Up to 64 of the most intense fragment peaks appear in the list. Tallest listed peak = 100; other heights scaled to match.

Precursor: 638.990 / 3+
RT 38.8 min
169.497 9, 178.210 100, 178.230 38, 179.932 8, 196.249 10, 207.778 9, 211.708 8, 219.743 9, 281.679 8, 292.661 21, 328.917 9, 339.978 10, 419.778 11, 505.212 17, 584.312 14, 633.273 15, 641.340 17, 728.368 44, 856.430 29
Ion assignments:
584.312 y5
292.661 y5²⁺
641.340 y6 +G
728.368 y7 +S
856.430 y8 +Q
505.212 b4
633.273 b5 +Q
Top hit: [Gln->pyro-Glu]-QHQQQK[GG]ALQSGPPQSR 0.90
Modified residues: cyclisation to pyroglutamate on the N-terminus and a diglycine remnant of ubiquitin on K6
Molecular formula: C79H127N29O27
Calculated mass: 1913.9456 Da
Matched intensity: 41%
Protein: Insulin-like growth factor 2 mRNA-binding protein 3 (IGF2BP3, O00425)
Location: 562-577
Species: Homo sapiens
Observed mass: 1913.948 Da
Residues whose order the peaks leave open: Q1-Q4, K6-L8, P12-R16

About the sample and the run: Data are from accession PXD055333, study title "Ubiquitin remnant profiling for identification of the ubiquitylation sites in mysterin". The specimen is from Homo sapiens. Sample details: strain: HEK293T; material: cells; genotype: mysterin RZ finger mutant (H4509A) overexpression; extract: K-ε-GG ubiquitin remnant peptide enrichment. Digested with trypsin. The spectra come from Orbitrap Fusion Lumos, and fragmentation was by HCD.